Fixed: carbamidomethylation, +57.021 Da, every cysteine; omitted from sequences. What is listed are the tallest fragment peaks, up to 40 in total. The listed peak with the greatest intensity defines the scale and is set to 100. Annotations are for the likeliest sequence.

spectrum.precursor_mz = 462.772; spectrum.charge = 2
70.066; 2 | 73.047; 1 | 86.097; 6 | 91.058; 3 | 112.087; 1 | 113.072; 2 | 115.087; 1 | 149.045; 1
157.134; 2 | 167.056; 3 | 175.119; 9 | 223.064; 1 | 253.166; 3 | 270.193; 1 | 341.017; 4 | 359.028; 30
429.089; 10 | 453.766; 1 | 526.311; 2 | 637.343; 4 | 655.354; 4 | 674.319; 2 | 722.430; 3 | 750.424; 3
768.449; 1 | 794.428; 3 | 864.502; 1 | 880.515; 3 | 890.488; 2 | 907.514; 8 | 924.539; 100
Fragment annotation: 86.10 [imm(L/I)], 112.09 [imm(R-NH3)], 175.12 [y1], 253.17 [b2-NH3], 270.19 [b2], 453.77 [prec-H2O^2], 526.31 [y4], 637.34 [b5], 655.35 [y5], 722.43 [a6], 750.42 [b6], 794.43 [y6-NH3], 924.54 [prec]
Best hit: IREHTLR (0.90)
PTMs: none | Calculated mass: 923.5301 Da | Matched intensity: 64% | Measured neutral mass: 923.529 Da

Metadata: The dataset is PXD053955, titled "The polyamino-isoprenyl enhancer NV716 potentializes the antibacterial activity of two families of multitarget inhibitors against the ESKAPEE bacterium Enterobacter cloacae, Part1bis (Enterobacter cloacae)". Organism: Enterobacter cloacae. The sample: strain: ATCC 23355; material: cell lysate; extract: streptavidin enrichment of click-labelled proteins. For digestion, trypsin was used. Measured on Q Exactive Plus. The peak lists were processed by MaxQuant, which moves fragments of known charge to their 1+ m/z.